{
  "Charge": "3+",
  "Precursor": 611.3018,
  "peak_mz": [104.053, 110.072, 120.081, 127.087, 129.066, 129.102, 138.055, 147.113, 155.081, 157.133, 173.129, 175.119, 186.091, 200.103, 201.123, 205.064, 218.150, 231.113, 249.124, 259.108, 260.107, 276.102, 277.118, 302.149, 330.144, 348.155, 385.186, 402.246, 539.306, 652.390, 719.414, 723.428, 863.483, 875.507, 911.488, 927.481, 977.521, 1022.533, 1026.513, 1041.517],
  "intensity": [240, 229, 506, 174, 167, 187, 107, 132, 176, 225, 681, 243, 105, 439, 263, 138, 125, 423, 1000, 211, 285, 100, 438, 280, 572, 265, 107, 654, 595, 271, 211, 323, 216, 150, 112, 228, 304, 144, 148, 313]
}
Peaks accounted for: {"175.119": "y1", "402.246": "y4", "539.306": "y5", "652.390": "y6", "723.428": "y7", "927.481": "y9", "1041.517": "y10", "277.118": "b2", "348.155": "b3", "863.483": "y9-CH4SO", "977.521": "y10-CH4SO", "259.108": "b2-H2O", "330.144": "b3-H2O", "249.124": "a2", "129.066": "internal GA", "200.103": "internal GAA", "205.064": "internal GM(+15.99)", "260.107": "internal AMG", "276.102": "internal GM(+15.99)A", "104.053": "Imm-M", "110.072": "Imm-H", "120.081": "Imm-F"}
Peptide call: EFAMGAALNGM(+15.99)ALHGGLR (0.95)
Modified residues: oxidation on M11 | From protein: Transketolase (tkt, P45694) | Protein positions: 411-428 | Taxon: Bacillus subtilis | Residues whose order the peaks leave open: E1-F2, M4-L8, G10-M11, G15-L17

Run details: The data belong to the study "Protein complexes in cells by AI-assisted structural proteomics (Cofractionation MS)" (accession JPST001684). The biological source of the sample is Bacillus subtilis subsp. subtilis str. 168. Protease: trypsin. These spectra were measured on Q Exactive.